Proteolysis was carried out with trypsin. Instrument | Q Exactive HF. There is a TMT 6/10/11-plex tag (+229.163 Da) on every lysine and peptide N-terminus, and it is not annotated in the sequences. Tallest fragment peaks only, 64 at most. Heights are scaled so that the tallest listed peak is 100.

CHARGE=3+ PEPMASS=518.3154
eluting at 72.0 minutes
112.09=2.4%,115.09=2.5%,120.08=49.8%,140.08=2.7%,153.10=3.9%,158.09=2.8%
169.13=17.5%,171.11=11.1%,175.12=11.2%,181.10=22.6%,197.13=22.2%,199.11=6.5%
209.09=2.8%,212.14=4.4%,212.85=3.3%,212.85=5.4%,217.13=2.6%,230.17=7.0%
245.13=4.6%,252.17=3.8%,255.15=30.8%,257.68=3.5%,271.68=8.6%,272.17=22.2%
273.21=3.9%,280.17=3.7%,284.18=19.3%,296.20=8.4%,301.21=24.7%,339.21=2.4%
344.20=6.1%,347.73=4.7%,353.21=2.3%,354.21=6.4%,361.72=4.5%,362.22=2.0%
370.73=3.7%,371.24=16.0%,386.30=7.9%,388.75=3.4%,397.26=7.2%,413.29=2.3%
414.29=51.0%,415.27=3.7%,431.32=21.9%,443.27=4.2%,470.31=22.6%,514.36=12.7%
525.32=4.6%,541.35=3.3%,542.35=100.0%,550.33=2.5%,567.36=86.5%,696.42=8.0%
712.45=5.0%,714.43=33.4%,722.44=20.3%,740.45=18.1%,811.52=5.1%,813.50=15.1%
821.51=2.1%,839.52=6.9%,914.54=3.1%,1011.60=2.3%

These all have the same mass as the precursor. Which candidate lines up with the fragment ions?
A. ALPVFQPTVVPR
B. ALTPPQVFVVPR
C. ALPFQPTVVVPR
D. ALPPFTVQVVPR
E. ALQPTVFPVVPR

E, i.e. ALQPTVFPVVPR. A count of matched b and y ions gives 6 for A, 6 for B, 6 for C, 6 for D and 15 for E.

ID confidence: 99%
Peak annotations: 112.09 is imm R-NH3 | 120.08 is imm F | 158.09 is y1-NH3+ | 169.13 is int(PV-CO) | 171.11 is int(PT-CO) | 175.12 is y1+ | 181.10 is int(PT-H2O) | 197.13 is int(PV) | 199.11 is int(PT) | 217.13 is int(FP-CO) | 230.17 is intact tag | 245.13 is int(FP) | 255.15 is y2-NH3+ | 272.17 is y2+ | 273.21 is a1+ | 284.18 is y5++ | 296.20 is int(PVV) | 301.21 is b1+ | 344.20 is int(VFP) | 354.21 is y3-NH3+ | 371.24 is y3+ | 386.30 is a2+ | 414.29 is b2+ | 443.27 is int(VFPV) | 470.31 is y4+ | 514.36 is a3+ | 525.32 is b3-NH3+ | 542.35 is b3+ | 550.33 is y5-NH3+ | 567.36 is y5+ | 712.45 is a5+ | 714.43 is y6+ | 722.44 is b5-H2O+ | 740.45 is b5+ | 811.52 is a6+ | 813.50 is y7+ | 821.51 is b6-H2O+ | 839.52 is b6+ | 914.54 is y8+ | 1011.60 is y9+